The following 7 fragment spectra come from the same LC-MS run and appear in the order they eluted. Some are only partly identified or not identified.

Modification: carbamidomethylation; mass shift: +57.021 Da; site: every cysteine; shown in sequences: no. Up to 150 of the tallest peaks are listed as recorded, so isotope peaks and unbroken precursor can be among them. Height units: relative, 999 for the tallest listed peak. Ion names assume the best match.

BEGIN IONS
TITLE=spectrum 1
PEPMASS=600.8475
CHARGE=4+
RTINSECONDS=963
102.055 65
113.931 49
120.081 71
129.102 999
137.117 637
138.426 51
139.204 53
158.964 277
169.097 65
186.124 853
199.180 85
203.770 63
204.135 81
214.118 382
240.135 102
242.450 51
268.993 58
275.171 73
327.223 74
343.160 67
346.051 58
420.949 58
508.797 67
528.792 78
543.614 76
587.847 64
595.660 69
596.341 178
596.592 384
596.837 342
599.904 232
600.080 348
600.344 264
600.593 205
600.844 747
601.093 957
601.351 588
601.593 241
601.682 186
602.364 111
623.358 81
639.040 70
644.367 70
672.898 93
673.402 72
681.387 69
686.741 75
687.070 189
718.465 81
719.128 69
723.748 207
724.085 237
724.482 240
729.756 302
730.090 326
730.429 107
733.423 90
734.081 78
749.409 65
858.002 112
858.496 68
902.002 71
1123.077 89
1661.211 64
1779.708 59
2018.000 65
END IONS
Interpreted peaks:
  204.135 y2 +GK
  275.171 y3 +A
  508.797 y10 2+
  672.898 y13 2+ +VTK
  858.002 y18 2+
  686.741 y21 3+ +KKS
  729.756 y22 3+ +E
  214.118 b2 +NV
  343.160 b3 +E
  528.792 b11 2+
  129.102 y1-H2O
  186.124 a2
  596.341 precursor-H2O 4+
  596.592 precursor-NH3 4+
  600.844 precursor 4+
  102.055 immonium E
  596.837 precursor-NH3 4+ 13C
  601.093 precursor 4+ 13C
  673.402 y13 2+ 13C
  730.090 y22 3+ 13C
  730.429 y22 3+ 13C2
  858.496 y18 2+ 13C
Top candidate: NVEKKSGGAGKVTKSAQKAQKAGK (high, 90%)
Precursor mass error: +0.0 ppm
Intensity explained: 52%
Bonds covered: 7 of 23
Protein's organism: Homo sapiens
Measured neutral mass: 2399.361 Da
Residues the ladder does not order: N1-V2, K4-S6, G7-K11, V12-K14, S15-K21, G23-K24

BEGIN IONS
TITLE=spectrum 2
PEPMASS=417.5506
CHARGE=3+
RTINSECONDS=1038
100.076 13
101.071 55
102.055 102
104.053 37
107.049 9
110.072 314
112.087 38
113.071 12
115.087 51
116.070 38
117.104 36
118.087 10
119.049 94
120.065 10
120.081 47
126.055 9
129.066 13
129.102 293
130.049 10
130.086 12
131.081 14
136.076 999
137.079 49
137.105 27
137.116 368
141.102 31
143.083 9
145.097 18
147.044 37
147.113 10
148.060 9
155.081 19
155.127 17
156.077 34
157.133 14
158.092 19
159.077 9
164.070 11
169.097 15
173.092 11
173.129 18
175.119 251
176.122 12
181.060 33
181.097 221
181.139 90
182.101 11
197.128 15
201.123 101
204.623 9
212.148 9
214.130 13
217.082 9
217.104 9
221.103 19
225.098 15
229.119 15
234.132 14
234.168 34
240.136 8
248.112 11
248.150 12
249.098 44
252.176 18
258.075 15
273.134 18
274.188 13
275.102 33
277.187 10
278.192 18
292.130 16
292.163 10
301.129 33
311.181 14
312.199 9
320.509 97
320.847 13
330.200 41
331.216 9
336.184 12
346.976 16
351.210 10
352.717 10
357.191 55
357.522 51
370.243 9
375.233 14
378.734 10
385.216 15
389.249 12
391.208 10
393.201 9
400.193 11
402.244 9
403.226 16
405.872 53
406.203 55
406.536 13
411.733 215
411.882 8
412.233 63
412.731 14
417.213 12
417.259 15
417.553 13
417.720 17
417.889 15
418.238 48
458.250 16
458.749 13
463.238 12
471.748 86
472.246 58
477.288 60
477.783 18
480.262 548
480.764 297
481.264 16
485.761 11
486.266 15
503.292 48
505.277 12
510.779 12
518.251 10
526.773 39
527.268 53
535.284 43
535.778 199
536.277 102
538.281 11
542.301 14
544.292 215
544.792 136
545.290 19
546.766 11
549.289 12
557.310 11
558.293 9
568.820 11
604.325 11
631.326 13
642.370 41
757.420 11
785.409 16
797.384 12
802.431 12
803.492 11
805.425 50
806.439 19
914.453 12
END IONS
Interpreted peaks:
  175.119 y1 +R
  274.188 y2 +V
  375.233 y3 +T
  503.292 y4 +Q
  330.200 y5 2+ +R
  411.733 y6 2+ +Y
  480.262 y7 2+ +H
  320.509 y7 3+
  544.292 y8 2+ +Q
  292.130 b2 +YQ
  158.092 y1-NH3
  486.266 y4-NH3
  642.370 y5-NH3
  805.425 y6-NH3
  471.748 y7-NH3 2+
  535.284 y8-H2O 2+
  535.778 y8-NH3 2+
  275.102 b2-NH3
  417.553 precursor 3+
  173.129 internal TV-CO
  201.123 internal TV
  273.134 internal HY-CO
  301.129 internal HY
  101.071 immonium Q
  110.072 immonium H
  112.087 immonium R-NH3
  136.076 immonium Y
  137.079 immonium Y 13C
  176.122 y1 13C
  412.233 y6 2+ 13C
  412.731 y6 2+ 13C2
  417.889 precursor 3+ 13C
  472.246 y7-NH3 2+ 13C
  480.764 y7 2+ 13C
  481.264 y7 2+ 13C2
  536.277 y8-NH3 2+ 13C
  544.792 y8 2+ 13C
  545.290 y8 2+ 13C2
Top candidate: YQHYRQTVR (very high, 99%)
Precursor mass error: -1.3 ppm
Intensity explained: 58%
Bonds covered: 8 of 8
Protein's organism: Homo sapiens
Measured neutral mass: 1249.630 Da
Residues the ladder does not order: none

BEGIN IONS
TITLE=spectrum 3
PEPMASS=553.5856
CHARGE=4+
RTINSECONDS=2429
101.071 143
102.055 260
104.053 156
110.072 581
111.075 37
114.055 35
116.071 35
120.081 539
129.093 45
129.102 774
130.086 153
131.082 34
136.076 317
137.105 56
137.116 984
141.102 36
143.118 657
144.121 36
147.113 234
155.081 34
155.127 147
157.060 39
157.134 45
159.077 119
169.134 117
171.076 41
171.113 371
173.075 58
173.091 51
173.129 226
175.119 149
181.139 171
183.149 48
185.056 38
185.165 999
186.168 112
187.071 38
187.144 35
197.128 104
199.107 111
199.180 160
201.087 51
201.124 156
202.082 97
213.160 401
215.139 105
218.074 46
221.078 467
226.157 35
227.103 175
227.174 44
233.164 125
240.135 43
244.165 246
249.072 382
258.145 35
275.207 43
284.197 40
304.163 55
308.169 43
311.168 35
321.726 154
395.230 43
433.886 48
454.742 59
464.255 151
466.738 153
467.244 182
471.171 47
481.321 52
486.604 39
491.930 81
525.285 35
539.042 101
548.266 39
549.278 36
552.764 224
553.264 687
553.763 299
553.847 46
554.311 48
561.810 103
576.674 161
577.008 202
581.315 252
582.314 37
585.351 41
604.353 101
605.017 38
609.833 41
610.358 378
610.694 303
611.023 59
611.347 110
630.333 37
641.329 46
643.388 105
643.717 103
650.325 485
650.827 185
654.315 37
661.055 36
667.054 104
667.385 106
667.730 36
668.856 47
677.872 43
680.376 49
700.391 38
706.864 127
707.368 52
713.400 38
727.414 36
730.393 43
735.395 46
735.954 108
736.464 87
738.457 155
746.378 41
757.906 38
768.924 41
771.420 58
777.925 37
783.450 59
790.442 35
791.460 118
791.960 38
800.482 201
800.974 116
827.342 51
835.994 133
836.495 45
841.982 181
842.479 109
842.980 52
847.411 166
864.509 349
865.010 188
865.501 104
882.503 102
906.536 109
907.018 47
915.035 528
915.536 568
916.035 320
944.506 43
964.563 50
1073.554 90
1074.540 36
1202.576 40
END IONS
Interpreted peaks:
  147.113 y1 +K
  275.207 y2 +K
  735.954 y13 2+
  800.482 y14 2+ +E
  835.994 y15 2+ +A
  864.509 y16 2+ +G
  576.674 y16 3+
  915.035 y17 2+ +T
  610.358 y17 3+
  964.563 y18 2+ +V
  643.388 y18 3+
  667.054 y19 3+ +A
  213.160 b2 +IV
  284.197 b3 +A
  129.102 y1-H2O
  130.086 y1-NH3
  561.810 b12-NH3 2+
  185.165 a2
  240.135 internal VTG-H2O
  258.145 internal VTG
  101.071 immonium Q
  102.055 immonium E
  186.168 a2 13C
  577.008 y16 3+ 13C
  610.694 y17 3+ 13C
  611.023 y17 3+ 13C2
  643.717 y18 3+ 13C
  667.385 y19 3+ 13C
  836.495 y15 2+ 13C
  865.010 y16 2+ 13C
  915.536 y17 2+ 13C
  916.035 y17 2+ 13C2
Top candidate: IVAVTGAEAQKALRKAESLKK (high, 90%)
Precursor mass error: +1.0 ppm
Intensity explained: 34%
Bonds covered: 9 of 20
Protein's organism: Homo sapiens
Measured neutral mass: 2210.313 Da
Residues the ladder does not order: I1-V2, A9-L19

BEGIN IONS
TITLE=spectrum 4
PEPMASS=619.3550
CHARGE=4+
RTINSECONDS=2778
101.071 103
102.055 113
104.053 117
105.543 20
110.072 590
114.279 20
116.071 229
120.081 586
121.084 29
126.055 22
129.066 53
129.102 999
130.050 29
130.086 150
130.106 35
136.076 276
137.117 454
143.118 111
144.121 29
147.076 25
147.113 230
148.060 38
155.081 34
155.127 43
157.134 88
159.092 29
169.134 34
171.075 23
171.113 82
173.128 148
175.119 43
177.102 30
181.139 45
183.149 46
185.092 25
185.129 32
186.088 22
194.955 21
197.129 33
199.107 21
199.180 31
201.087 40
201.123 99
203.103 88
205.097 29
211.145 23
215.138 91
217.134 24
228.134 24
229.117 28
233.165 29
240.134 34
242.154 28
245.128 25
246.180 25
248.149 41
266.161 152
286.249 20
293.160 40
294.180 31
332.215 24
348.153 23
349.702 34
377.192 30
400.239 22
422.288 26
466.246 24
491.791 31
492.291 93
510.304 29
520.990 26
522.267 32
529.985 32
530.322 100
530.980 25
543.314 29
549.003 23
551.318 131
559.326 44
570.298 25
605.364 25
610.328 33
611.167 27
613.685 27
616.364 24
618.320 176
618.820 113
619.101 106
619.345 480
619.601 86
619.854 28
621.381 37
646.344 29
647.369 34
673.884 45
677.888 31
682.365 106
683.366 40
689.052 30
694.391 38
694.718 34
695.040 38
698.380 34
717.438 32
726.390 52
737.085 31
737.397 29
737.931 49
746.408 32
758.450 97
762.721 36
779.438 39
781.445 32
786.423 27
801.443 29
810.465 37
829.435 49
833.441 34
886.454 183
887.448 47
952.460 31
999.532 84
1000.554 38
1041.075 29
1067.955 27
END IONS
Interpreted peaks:
  147.113 y1 +K
  246.180 y2 +V
  197.129 y3 2+ +F
  551.318 y5 +SA
  682.365 y6 +M
  829.435 y7 +F
  886.454 y8 +G
  999.532 y9 +L
  677.888 y12 2+ +NLK
  746.408 y13 2+ +H
  810.465 y14 2+ +K
  779.438 y20 3+
  266.161 b2 +HK
  466.246 b4 +EA
  726.390 b6 +FL
  491.791 b8 2+ +KK
  673.884 b11 2+ +HNL
  737.931 b12 2+ +K
  492.291 b12 3+
  529.985 b13 3+ +L
  549.003 b14 3+ +G
  1041.075 b18 2+
  694.391 b18 3+
  129.102 y1-H2O
  130.086 y1-NH3
  737.397 y13-H2O 2+
  801.443 y14-H2O 2+
  248.149 b2-H2O
  377.192 b3-H2O
  619.101 precursor 4+
  348.153 internal EAF
  102.055 immonium E
  104.053 immonium M
  110.072 immonium H
  120.081 immonium F
  121.084 immonium F 13C
  130.106 y1-H2O 13C
  530.322 b13 3+ 13C
  683.366 y6 13C
Top candidate: HKEAFLKKHNLKLGFMSAFVK as its M+1 isotope (high, 90%)
Intensity explained: 48%
Bonds covered: 16 of 20
Protein's organism: Homo sapiens
Measured neutral mass: 2473.391 Da (M+1 peak)
Residues the ladder does not order: E3-A4, F5-L6, N10-L11, S17-A18

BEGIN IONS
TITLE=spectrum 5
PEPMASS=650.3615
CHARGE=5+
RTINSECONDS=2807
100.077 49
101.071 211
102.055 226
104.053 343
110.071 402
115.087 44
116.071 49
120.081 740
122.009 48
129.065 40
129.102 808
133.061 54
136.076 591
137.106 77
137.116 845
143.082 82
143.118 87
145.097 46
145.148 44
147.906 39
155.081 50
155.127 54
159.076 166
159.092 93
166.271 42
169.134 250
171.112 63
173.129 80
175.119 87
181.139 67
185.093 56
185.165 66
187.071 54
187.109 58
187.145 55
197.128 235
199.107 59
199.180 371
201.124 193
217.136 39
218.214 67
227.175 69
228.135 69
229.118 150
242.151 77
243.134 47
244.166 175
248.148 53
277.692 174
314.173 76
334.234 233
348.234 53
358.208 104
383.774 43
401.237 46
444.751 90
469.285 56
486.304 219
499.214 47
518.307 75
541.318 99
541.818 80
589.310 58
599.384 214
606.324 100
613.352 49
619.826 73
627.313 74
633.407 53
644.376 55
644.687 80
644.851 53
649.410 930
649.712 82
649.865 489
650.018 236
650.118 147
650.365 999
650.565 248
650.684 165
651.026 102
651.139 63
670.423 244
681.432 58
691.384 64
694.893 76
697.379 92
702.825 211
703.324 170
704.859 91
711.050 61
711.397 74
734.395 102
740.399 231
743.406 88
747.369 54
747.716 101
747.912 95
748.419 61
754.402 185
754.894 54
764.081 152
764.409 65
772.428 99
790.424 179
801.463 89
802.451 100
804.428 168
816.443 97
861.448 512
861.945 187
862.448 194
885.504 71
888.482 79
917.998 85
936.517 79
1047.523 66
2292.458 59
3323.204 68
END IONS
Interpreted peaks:
  244.166 y2 +PK
  358.208 y3 +N
  486.304 y4 +K
  599.384 y5 +I
  670.423 y6 +A
  801.463 y7 +M
  401.237 y7 2+
  888.482 y8 +S
  444.751 y8 2+
  747.369 y20 3+
  242.151 b4 2+
  348.234 b6 2+ +VI
  633.407 b11 2+
  711.050 b18 3+
  816.443 b22 3+
  129.102 y1-H2O
  469.285 y4-NH3
  861.448 y16-H2O 2+
  1047.523 y19-H2O 2+
  102.055 immonium E
  104.053 immonium M
  120.081 immonium F
  861.945 y16-H2O 2+ 13C
  862.448 y16-H2O 2+ 13C2
Top candidate: RKTPVIVTLKENERFFGDSAASMAIKNPK (high, 90%)
Precursor mass error: +5.0 ppm
Intensity explained: 27%
Bonds covered: 12 of 28
Protein's organism: Homo sapiens
Measured neutral mass: 3246.771 Da
Residues the ladder does not order: R1-P4, V5-I6, V7-L9, K10-E11, N12-D18, S19-A21, P28-K29

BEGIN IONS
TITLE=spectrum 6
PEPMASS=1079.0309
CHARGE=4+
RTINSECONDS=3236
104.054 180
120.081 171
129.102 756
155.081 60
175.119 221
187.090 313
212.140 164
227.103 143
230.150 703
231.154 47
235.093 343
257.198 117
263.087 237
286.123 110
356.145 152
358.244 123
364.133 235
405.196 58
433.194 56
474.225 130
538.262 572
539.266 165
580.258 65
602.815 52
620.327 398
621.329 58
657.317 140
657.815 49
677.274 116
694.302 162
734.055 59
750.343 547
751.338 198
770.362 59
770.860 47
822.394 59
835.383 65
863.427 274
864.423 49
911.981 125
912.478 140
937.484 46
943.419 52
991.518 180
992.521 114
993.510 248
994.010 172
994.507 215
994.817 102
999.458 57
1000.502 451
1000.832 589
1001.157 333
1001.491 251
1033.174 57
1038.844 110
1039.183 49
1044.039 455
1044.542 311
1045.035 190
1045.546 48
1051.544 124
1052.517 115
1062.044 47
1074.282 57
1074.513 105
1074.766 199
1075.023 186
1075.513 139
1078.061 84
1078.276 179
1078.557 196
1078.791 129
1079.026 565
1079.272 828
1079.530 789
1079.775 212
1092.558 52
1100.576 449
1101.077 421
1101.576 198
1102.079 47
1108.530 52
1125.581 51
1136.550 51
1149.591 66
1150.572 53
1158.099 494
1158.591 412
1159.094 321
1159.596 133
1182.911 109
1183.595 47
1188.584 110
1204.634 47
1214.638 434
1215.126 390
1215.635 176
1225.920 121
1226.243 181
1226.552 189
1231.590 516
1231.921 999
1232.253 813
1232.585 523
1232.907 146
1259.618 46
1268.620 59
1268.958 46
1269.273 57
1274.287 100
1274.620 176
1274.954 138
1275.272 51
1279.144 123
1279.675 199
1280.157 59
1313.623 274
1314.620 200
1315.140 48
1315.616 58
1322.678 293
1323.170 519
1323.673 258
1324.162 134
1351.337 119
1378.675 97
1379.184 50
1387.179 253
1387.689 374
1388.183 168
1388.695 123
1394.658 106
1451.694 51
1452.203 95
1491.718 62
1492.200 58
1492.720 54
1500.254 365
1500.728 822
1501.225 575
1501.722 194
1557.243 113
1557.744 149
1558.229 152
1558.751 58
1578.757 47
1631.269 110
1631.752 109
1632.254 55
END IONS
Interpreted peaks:
  175.119 y1 +R
  538.262 y4 +AYE
  750.343 y6 +PD
  863.427 y7 +L
  991.518 y8 +K
  1204.634 y10 +NV
  602.815 y10 2+
  911.981 y15 2+
  993.510 y16 2+ +Y
  1044.039 y17 2+ +T
  1100.576 y18 2+ +L
  734.055 y18 3+
  1158.099 y19 2+ +D
  1214.638 y20 2+ +L
  1279.144 y21 2+ +E
  1322.678 y22 2+ +S
  1387.179 y23 2+ +E
  1451.694 y24 2+ +E
  1500.254 y25 2+ +P
  1000.502 y25 3+
  1557.243 y26 2+ +N
  1136.550 y28 3+ +FF
  1231.590 y31 3+ +PGM
  1274.287 y32 3+ +K
  263.087 b2 +MM
  364.133 b3 +T
  620.327 b5 +KK
  1052.517 b9
  1313.623 b11 +FN
  657.317 b11 2+
  770.362 b13 2+ +PE
  999.458 b17 2+
  1150.572 b29 3+
  1149.591 y19-NH3 2+
  1378.675 y23-NH3 2+
  1491.718 y25-NH3 2+
  474.225 b4-H2O
  235.093 a2
  1074.282 precursor-H2O 4+
  1074.513 precursor-NH3 4+
  155.081 internal PG
  212.140 internal TK-H2O
  227.103 internal PE
  230.150 internal TK
  257.198 internal KK
  286.123 internal PGM
  356.145 internal PEE
  358.244 internal TKK
  580.258 internal PGMFF
  694.302 internal PGMFFN
  104.054 immonium M
  120.081 immonium F
  231.154 internal TK 13C
  539.266 y4 13C
  621.329 b5 13C
  657.815 b11 2+ 13C
  770.860 b13 2+ 13C
  864.423 y7 13C
  912.478 y15 2+ 13C
  992.521 y8 13C
  994.010 y16 2+ 13C
  994.507 y16 2+ 13C2
  1000.832 y25 3+ 13C
  1044.542 y17 2+ 13C
  1045.035 y17 2+ 13C2
  1074.766 precursor-NH3 4+ 13C
  1075.023 precursor-NH3 4+ 13C2
  1101.077 y18 2+ 13C
  1101.576 y18 2+ 13C2
  1102.079 y18 2+ 13C3
  1158.591 y19 2+ 13C
  1159.094 y19 2+ 13C2
  1159.596 y19 2+ 13C3
  1231.921 y31 3+ 13C
  1232.253 y31 3+ 13C2
  1232.585 y31 3+ 13C3
  1274.620 y32 3+ 13C
  1274.954 y32 3+ 13C2
  1314.620 b11 13C
  1315.616 b11 13C2
  1323.170 y22 2+ 13C
  1323.673 y22 2+ 13C2
  1379.184 y23-NH3 2+ 13C
  1387.689 y23 2+ 13C
  1388.183 y23 2+ 13C2
  1388.695 y23 2+ 13C3
  1452.203 y24 2+ 13C
  1557.744 y26 2+ 13C
Top candidate: MMTKKPGMFFNPEESELDLTYGNRYKNVKLPDAYER as its M+1 isotope (high, 90%)
Intensity explained: 65%
Bonds covered: 24 of 35
Protein's organism: Homo sapiens
Measured neutral mass: 4312.094 Da (M+1 peak)
Residues the ladder does not order: P6-M8, G22-K26, N27-V28, P31-D32, A33-E35

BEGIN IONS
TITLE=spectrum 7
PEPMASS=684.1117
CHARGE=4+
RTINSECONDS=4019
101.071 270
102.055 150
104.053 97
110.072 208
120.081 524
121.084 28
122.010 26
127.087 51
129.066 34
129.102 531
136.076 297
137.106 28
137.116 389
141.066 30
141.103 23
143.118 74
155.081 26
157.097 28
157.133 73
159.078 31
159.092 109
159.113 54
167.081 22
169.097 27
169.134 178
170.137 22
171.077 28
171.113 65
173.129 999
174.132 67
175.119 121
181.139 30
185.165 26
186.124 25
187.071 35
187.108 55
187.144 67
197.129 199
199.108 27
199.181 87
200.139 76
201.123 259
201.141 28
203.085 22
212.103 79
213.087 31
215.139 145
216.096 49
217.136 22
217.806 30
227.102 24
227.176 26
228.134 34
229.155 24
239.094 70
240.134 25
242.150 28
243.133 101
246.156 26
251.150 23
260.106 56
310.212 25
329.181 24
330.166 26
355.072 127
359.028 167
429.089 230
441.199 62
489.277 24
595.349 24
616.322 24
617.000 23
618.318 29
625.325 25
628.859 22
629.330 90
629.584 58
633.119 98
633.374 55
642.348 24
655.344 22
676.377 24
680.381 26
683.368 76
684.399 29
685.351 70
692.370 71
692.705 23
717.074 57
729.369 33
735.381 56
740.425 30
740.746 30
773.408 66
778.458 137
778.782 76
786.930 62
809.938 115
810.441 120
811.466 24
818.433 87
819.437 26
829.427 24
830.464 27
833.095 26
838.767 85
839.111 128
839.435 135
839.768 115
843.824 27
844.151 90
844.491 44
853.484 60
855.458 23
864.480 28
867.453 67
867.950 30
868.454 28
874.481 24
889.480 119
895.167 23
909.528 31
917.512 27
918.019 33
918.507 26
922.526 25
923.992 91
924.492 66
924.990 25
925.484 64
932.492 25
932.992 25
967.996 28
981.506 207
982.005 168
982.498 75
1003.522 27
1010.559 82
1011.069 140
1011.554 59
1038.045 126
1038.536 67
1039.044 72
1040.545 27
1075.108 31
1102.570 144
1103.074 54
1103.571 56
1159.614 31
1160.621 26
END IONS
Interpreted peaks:
  175.119 y1 +R
  489.277 y4 +NSL
  618.318 y5 +E
  818.433 y7 +SL
  889.480 y8 +A
  809.938 y14 2+
  867.453 y15 2+ +D
  923.992 y16 2+ +L
  981.506 y17 2+ +D
  1038.045 y18 2+ +I
  692.370 y18 3+
  1102.570 y19 2+ +E
  735.381 y19 3+
  201.123 b2 +TV
  329.181 b3 +Q
  173.129 a2
  330.166 internal SLE
  101.071 immonium Q
  102.055 immonium E
  104.053 immonium M
  174.132 a2 13C
  692.705 y18 3+ 13C
  810.441 y14 2+ 13C
  819.437 y7 13C
  867.950 y15 2+ 13C
  868.454 y15 2+ 13C2
  924.492 y16 2+ 13C
  924.990 y16 2+ 13C2
  982.005 y17 2+ 13C
  982.498 y17 2+ 13C2
  1103.074 y19 2+ 13C
  1103.571 y19 2+ 13C2
Top candidate: TVQSLEIDLDSMRNLKASLENSLR as its M+1 isotope (low, 45%); alternatively TVQ(+0.98)SLEIDLDSMRNLKASLENSLR (low, 45%)
Protein's organism: Homo sapiens
Measured neutral mass: 2732.418 Da (M+1 peak)

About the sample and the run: Sampled organism(s): Homo sapiens. Recorded for this sample: strain: MCF-7; material: cell lysate; method: SILAC, Q Exactive; silac pair: MCF-7 vs MCF-7 control. Proteins were digested with trypsin. Precursor fragmentation: HCD.